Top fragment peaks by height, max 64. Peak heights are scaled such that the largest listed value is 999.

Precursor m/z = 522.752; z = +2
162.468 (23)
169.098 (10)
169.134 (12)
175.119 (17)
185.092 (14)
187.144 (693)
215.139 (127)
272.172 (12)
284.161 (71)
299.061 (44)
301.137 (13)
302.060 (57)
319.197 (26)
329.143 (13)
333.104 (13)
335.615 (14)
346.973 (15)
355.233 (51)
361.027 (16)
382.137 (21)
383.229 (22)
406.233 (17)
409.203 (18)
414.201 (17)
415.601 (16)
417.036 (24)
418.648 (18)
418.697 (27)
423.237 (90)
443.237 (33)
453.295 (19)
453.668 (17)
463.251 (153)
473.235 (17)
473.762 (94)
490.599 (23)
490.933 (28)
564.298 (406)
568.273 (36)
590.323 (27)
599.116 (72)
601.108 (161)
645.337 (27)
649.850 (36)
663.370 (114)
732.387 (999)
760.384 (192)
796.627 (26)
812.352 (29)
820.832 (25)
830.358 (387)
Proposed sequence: TIS[Phospho]VTGSTAK (confidence 99%)
Theoretical neutral mass: 1043.4900 Da | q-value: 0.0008 | Neutral mass: 1043.489 Da
Peak assignments: 732.39 [y8-H3PO4], 187.14 [a2], 564.30 [y6], 830.36 [y8], 463.25 [y5], 215.14 [b2], 663.37 [y7], 473.76 [precursor-H3PO4++], 423.24 [y9-H3PO4++], 284.16 [b3-H3PO4], 812.35 [y8-H2O], 319.20 [y3], 383.23 [b4-H3PO4], 382.14 [b3], 406.23 [y4]

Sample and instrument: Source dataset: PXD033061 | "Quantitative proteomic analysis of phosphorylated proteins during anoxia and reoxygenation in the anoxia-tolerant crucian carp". Organism(s): Carassius carassius. Protease: trypsin. What were the spectra measured on? Q Exactive.